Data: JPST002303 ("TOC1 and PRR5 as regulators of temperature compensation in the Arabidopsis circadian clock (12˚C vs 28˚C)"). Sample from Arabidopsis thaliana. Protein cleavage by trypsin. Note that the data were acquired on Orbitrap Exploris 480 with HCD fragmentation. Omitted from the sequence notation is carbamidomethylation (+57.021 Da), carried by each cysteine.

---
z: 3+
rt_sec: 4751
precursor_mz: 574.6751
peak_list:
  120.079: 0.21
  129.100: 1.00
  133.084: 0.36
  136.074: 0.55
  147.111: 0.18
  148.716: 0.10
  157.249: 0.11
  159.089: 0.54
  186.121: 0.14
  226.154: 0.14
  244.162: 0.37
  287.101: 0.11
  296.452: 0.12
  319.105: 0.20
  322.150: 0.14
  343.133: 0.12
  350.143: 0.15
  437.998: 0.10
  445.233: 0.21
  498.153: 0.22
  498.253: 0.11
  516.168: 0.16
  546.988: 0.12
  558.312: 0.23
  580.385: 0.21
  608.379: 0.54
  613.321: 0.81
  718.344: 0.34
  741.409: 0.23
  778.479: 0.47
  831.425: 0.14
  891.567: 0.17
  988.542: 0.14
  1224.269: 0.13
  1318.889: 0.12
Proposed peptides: {"RAVPLALGLLCISNPK": 0.90}
Modifications: only the fixed ones
Chemical formula: C77H136N22O20S
Precursor mass error: +0.7 ppm
Matched intensity: 45%
Bonds covered: 8 of 15
Precursor neutral mass: 1721.003 Da
Marked peaks: 129.100 [y1-H2O] | 147.111 [y1] | 226.154 [y2-H2O] | 244.162 [y2] | 445.233 [y4] | 558.312 [y5] | 580.385 [a6] | 608.379 [b6] | 718.344 [y6] | 778.479 [b8] | 831.425 [y7] | 891.567 [b9]